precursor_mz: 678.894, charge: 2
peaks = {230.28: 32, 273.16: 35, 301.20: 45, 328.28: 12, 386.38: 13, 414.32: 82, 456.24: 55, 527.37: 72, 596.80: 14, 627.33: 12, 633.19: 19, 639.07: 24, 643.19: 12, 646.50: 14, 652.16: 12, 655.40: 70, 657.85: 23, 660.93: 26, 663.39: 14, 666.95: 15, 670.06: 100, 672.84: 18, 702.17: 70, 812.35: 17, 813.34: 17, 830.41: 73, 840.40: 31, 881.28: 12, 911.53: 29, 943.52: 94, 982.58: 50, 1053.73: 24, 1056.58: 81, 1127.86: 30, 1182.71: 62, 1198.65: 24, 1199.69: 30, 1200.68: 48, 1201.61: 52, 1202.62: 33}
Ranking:
1) [TMT6plex]-ALLQGQAAAER (0.99)
Modified residues: a TMT 6/10/11-plex tag on the N-terminus; Elemental formula: C55[13C]4H102N17[15N]O18; Explained intensity: 64%; Cleavages seen: 9 of 10
Peak labels:
* 273.16 = a1
* 301.20 = b1
* 386.38 = a2
* 414.32 = b2
* 527.37 = b3
* 627.33 = y6-H2O
* 655.40 = b4
* 670.06 = precursor-H2O++
* 702.17 = y7
* 812.35 = y8-H2O
* 830.41 = y8
* 840.40 = b6
* 911.53 = b7
* 943.52 = y9
* 982.58 = b8
* 1053.73 = b9
* 1056.58 = y10
* 1182.71 = b10

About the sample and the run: Source organism: Paratrimastix pyriformis. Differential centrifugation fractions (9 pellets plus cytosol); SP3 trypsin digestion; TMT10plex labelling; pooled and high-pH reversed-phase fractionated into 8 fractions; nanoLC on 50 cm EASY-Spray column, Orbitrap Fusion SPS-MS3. Sample details: material: cells; tmt channels: differential centrifugation subcellular fractions (LOPIT). Digested with trypsin. Spectra from Orbitrap Fusion, fragmentation method CID. Low-resolution MS/MS; allow 0.5 m/z on fragment masses.